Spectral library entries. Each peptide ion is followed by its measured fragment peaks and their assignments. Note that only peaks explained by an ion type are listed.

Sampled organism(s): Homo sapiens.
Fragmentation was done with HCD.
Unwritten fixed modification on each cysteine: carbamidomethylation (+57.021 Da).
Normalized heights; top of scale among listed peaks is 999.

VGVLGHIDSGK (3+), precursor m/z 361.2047
<pre>
110.072 | 353 immonium H
129.103 | 999 a2
130.087 | 235 y1-NH3
147.113 | 261 y1
157.098 | 238 b2
185.165 | 380 internal VL-CO
195.088 | 201 y4-NH3++
204.135 | 96 y2
213.160 | 172 internal VL
291.167 | 269 y3
308.172 | 232 internal LGH
328.673 | 198 y6++
357.184 | 209 y7++
366.178 | 66 internal HID
406.194 | 213 y4
413.725 | 170 y8++
421.258 | 58 internal LGHI
423.200 | 89 internal GHID
519.278 | 225 y5
656.338 | 100 y6
713.358 | 350 y7
826.443 | 195 y8
</pre>
Match probability: 0.99

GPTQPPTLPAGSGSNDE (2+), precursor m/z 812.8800
<pre>
127.087 | 88 a2
155.082 | 180 b2
202.082 | 44 internal SN
238.120 | 186 b3-H2O
256.130 | 127 b3
263.088 | 145 y2
278.151 | 43 internal PPT-H2O
296.162 | 94 internal PPT
366.180 | 211 b4-H2O
377.132 | 43 y3
384.188 | 273 b4
409.245 | 156 internal PPTL
481.241 | 43 b5
577.339 | 76 internal PPTLPA
665.236 | 109 y7
679.339 | 116 b7
774.418 | 260 b8-H2O
792.426 | 690 b8
815.320 | 99 y9-H2O
816.305 | 166 y9-NH3
833.329 | 999 y9
946.413 | 138 y10
960.521 | 82 b10
1223.545 | 96 y13-H2O
1241.567 | 476 y13
</pre>
Match probability: 0.99

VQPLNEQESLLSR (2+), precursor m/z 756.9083
<pre>
175.120 | 670 y1
183.150 | 999 internal PL-CO
211.109 | 570 b2-NH3
211.144 | 451 internal PL
228.135 | 551 b2
244.094 | 117 internal NE
262.152 | 402 y2
325.188 | 287 b3
375.238 | 163 y3
575.353 | 450 y5
704.394 | 405 y6
832.456 | 397 y7
961.499 | 169 y8
1075.536 | 908 y9
1188.626 | 287 y10
1285.680 | 915 y11
</pre>
Match probability: 0.99